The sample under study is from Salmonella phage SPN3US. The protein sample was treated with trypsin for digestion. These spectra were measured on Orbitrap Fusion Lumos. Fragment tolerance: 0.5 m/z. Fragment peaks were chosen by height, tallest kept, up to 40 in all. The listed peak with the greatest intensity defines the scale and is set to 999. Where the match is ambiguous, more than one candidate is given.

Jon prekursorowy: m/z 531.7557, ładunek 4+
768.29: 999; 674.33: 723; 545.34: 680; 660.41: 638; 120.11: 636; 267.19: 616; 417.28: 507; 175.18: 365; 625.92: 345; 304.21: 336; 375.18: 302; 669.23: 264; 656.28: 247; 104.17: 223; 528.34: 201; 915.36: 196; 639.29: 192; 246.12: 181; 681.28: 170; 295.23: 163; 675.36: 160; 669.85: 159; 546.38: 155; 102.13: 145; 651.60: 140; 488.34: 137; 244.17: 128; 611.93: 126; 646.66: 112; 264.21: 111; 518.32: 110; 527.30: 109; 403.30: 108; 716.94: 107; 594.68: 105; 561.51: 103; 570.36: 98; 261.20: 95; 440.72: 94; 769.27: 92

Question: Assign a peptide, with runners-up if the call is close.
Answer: MNELMAHHTGQSLEQIER [secure, 99%]

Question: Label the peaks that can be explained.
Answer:
- y1, 175.18
- y2, 304.21
- y3, 417.28
- y4, 545.34
- y5, 674.33
- b2, 246.12
- b3, 375.18
- b4, 488.34
- b11(2+), 625.92
- b12(2+), 669.23
- y4-NH3, 528.34
- y5-H2O, 656.28
- b12-H2O(2+), 660.41
- b13-H2O(2+), 716.94
- immonium M, 104.17
- y4+i, 546.38
- y5+i, 675.36

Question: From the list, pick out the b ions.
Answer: b2, b3, b4, b11 and b12.

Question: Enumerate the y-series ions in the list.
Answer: y1, y2, y3, y4 and y5.

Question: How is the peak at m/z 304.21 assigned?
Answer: The annotation at m/z 304.21 is y2, which stands for the last 2 residues (ER), charge 1+.